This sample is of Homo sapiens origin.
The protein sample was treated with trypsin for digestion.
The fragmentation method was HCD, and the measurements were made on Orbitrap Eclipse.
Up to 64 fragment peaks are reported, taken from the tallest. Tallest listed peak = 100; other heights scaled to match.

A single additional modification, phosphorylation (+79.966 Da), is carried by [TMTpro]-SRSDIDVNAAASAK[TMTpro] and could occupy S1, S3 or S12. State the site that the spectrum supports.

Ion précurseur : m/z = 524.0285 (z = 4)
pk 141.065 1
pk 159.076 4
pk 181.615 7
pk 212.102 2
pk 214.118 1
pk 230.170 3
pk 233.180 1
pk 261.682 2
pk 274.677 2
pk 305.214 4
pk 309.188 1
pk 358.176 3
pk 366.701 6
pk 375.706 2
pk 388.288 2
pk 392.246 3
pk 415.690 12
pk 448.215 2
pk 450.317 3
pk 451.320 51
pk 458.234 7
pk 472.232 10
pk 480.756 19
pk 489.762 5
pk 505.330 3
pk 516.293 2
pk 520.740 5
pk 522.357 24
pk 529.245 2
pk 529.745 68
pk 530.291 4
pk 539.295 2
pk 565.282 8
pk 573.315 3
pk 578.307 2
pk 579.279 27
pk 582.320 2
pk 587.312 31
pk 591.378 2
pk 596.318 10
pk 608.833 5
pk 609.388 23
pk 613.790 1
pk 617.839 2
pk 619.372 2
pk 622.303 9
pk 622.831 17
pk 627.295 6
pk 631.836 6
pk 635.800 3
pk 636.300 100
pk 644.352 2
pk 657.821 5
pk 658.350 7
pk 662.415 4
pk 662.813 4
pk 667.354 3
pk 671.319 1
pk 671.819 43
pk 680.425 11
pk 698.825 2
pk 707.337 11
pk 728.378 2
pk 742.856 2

So it is S3: [TMTpro]-SRS[Phospho]DIDVNAAASAK[TMTpro]. Putting the modification on S3 matches b2^2+ at 274.677 and b1 at 392.246; putting it on S1 does not. For b6^2+ at 529.745, b8^2+ at 636.300 and b9^2+ at 671.819, S3 gives a match and placement on S12 gives none.

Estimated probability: 95%
Peak identities:
636.30,b8^2+
529.75,b6^2+
451.32,y1
671.82,b9^2+
587.31,b8-98^2+
579.28,b7^2+
522.36,y2
609.39,y3
480.76,b6-98^2+
622.83,b9-98^2+
415.69,b4^2+
680.43,y4
707.34,b10^2+
472.23,b5^2+
658.35,b10-98^2+
366.70,b4-98^2+
627.30,b8-18^2+
520.74,b6-18^2+
305.21,intact tag
530.29,b7-98^2+
662.42,y4-18
662.81,b9-18^2+
159.08,internal-AS
505.33,y2-17
358.18,b3^2+
392.25,b1
591.38,y3-18
261.68,y2^2+
742.86,b11^2+
274.68,b2^2+
698.83,b10-17^2+
141.07,internal-AS-18
214.12,internal-VN
309.19,b3-98^2+